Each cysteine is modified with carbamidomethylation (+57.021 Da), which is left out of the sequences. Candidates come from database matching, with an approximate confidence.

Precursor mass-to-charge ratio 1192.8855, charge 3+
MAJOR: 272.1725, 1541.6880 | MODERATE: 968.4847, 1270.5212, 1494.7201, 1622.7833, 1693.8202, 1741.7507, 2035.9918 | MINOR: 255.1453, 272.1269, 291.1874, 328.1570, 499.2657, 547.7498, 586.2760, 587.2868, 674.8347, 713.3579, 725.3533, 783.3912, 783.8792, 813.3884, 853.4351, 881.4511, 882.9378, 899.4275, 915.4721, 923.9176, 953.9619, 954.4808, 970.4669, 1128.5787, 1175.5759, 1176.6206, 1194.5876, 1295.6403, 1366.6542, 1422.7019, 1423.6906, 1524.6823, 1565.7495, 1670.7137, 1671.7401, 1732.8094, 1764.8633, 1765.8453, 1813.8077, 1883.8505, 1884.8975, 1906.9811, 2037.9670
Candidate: N(+0.98)GVARPEGVSPETAGAAGAAAAEPGSGSGEASGPAEADPR - probable
Chemical formula: C145H230N46O60
Theoretical neutral mass: 3575.6360 Da
Error: -0.4 ppm
Cleavages seen: 21 of 39
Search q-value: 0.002
Neutral mass: 3575.635 Da
Order not fixed by the main ion series: N1-V3, A4-R5, P6-E7, G8-V9, P11-E12, P24-E30, S32-A35, E36-D38, P39-R40
Identified fragments: y(2) (272.1725), y(5) (587.2868), y(9) (899.4275), y(10) (970.4669), y(17) (1541.6880), y(18) (1670.7137), y(19) (1741.7507), y(21) (1883.8505), b(3) (272.1269), b(5) (499.2657), b(7) (725.3533), b(9) (881.4511), b(10) (968.4847), b(12) (1194.5876), b(13) (1295.6403), b(14) (1366.6542), b(15) (1423.6906), b(16) (1494.7201), b(17) (1565.7495), b(17)++ (783.3912), b(18) (1622.7833), b(19) (1693.8202), b(20) (1764.8633), b(20)++ (882.9378), b(22)++ (953.9619), b(23) (2035.9918), y(2)-NH3 (255.1453), y(17)-NH3 (1524.6823), b(14)-H2O++ (674.8347)

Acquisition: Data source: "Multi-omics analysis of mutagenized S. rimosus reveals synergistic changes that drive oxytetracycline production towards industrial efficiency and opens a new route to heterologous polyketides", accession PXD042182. The specimen is from Streptomyces rimosus subsp. rimosus. The sample: material: cells. Cleaved with trypsin. Spectrometer: Q Exactive HF. Processing: isotope clusters collapsed and converted to charge 1; other peaks left as measured.